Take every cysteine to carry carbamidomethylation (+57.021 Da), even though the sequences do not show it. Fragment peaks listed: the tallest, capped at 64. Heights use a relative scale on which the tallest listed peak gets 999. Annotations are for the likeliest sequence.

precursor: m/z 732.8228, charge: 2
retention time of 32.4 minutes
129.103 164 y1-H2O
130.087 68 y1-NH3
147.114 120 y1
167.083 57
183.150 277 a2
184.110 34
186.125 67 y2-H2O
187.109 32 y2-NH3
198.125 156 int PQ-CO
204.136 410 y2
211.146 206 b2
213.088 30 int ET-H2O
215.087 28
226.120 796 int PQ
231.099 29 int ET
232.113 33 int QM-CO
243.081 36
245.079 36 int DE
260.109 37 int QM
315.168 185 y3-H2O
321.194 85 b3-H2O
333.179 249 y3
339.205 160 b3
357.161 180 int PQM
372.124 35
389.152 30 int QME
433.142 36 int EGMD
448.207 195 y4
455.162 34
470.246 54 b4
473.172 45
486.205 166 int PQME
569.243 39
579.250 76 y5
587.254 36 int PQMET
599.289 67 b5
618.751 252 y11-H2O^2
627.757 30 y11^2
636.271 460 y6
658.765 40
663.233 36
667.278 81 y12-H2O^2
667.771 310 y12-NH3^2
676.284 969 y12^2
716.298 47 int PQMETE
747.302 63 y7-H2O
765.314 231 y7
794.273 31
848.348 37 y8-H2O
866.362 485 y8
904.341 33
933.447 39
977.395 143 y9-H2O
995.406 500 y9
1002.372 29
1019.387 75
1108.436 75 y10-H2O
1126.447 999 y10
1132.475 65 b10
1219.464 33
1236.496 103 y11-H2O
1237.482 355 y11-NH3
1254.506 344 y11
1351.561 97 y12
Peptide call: LPQMETEGMDEGK
Probability correct: 99%
PTMs: none
Formula: C59H97N15O24S2
Calculated monoisotopic mass: 1463.6272 Da
Precursor mass error: +2.6 ppm
Explained intensity: 94%
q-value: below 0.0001
Precursor neutral mass: 1463.631 Da
Order not fixed by the main ion series: none

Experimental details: Cleavage enzyme: trypsin. Precursors were fragmented using HCD; instrument: Orbitrap Exploris 480.